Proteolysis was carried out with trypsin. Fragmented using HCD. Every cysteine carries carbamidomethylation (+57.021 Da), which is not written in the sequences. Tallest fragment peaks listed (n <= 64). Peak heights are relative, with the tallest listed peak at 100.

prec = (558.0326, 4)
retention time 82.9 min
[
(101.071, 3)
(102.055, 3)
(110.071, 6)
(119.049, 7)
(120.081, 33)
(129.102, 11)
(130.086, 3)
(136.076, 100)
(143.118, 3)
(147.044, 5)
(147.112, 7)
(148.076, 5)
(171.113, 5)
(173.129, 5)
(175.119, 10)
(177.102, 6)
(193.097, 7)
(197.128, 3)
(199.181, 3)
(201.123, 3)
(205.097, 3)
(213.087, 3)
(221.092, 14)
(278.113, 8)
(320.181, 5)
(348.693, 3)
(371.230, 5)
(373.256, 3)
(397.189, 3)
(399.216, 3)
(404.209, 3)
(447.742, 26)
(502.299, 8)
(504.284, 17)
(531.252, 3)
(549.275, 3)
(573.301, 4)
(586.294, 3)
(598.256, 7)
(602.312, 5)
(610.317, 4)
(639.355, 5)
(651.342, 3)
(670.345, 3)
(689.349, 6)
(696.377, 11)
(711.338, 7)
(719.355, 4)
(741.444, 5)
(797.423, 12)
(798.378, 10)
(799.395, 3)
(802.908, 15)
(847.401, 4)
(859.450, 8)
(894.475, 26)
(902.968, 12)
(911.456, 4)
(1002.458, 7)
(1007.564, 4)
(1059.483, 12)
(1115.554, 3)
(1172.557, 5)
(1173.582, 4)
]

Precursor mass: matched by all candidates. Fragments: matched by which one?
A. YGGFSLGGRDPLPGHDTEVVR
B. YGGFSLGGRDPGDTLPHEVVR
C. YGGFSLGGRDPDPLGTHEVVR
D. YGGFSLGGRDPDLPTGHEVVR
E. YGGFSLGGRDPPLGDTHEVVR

Option D.

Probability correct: 0.99
Peak assignments: imm E (102.055), imm H (110.071), imm F (120.081), imm Y (136.076), int LG-CO (143.118), int LG (171.113), int SL-CO (173.129), y(1) (175.119), int GF-CO (177.102), a(2) (193.097), int SL (201.123), int GF (205.097), int DP (213.087), b(2) (221.092), b(3) (278.113), y(5)++ (320.181), y(6)++ (348.693), y(3) (373.256), y(7)++ (399.216), y(8)++ (447.742), y(4) (502.299), y(9)++ (504.284), y(16)+++ (573.301), y(17)+++ (602.312), y(11)++ (610.317), y(5) (639.355), y(18)+++ (651.342), y(19)+++ (670.345), y(20)+++ (689.349), y(6) (696.377), y(7) (797.423), y(15)++ (802.908), y(16)++ (859.450), y(8) (894.475), y(17)++ (902.968), y(9) (1007.564)